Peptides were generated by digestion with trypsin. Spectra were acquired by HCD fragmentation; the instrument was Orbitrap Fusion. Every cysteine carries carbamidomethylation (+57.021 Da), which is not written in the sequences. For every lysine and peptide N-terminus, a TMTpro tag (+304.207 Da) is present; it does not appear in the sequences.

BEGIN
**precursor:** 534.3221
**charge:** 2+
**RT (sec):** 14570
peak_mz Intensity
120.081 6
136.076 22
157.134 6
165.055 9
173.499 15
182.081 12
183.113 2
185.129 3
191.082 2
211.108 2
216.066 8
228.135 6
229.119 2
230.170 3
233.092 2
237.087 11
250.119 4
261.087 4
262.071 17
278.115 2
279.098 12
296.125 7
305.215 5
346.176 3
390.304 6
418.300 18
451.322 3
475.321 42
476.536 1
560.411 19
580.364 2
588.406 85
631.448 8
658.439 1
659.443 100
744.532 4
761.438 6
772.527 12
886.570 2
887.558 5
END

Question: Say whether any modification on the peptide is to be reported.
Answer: No, none to report.

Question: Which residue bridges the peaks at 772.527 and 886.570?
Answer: Between the peaks lies a gap of 114.043, matching asparagine (N), for which the residue mass is 114.043.

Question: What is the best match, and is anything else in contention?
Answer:
  LGLALNY, 0.99

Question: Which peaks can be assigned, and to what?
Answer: immonium Y at 136.076, int LA-CO at 157.134, y1 at 182.081, int LA at 185.129, int LN at 228.135, y2-H2O at 278.115, y2-NH3 at 279.098, y2 at 296.125, intact tag at 305.215, a1 at 390.304, b1 at 418.300, b2 at 475.321, a3 at 560.411, b3 at 588.406, a4 at 631.448, b4 at 659.443, a5 at 744.532, b5 at 772.527, b6 at 886.570